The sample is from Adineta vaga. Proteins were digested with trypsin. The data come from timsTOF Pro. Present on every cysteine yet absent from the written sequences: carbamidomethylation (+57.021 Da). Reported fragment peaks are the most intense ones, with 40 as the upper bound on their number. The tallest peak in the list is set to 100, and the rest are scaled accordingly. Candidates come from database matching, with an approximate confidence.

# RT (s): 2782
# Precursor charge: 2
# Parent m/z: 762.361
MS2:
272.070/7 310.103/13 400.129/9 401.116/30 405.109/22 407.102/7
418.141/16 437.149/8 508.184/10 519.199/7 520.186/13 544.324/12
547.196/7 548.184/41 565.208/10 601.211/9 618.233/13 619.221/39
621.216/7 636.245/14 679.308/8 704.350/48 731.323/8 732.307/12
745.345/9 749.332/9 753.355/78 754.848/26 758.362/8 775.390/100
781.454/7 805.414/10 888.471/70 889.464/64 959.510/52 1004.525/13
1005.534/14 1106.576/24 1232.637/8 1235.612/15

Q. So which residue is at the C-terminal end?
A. That is arginine (R).

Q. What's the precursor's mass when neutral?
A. Take the m/z, subtract 1.00728, multiply what remains by 2, and you get 1522.707 Da.

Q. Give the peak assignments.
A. 544.324: y4, 704.350: y5, 775.390: y6, 888.471: y7, 959.510: y8, 1106.576: y9, 1235.612: y10, 418.141: b3, 565.208: b4, 636.245: b5, 749.332: b6, 758.362: y6-NH3, 272.070: b2-NH3, 400.129: b3-H2O, 401.116: b3-NH3, 547.196: b4-H2O, 548.184: b4-NH3, 618.233: b5-H2O, 619.221: b5-NH3, 731.323: b6-H2O, 732.307: b6-NH3, 753.355: precursor-H2O 2+, 437.149: internal CEF, 508.184: internal CEFA

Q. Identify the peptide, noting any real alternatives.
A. QCEFALACQQLR
How sure: high, 99%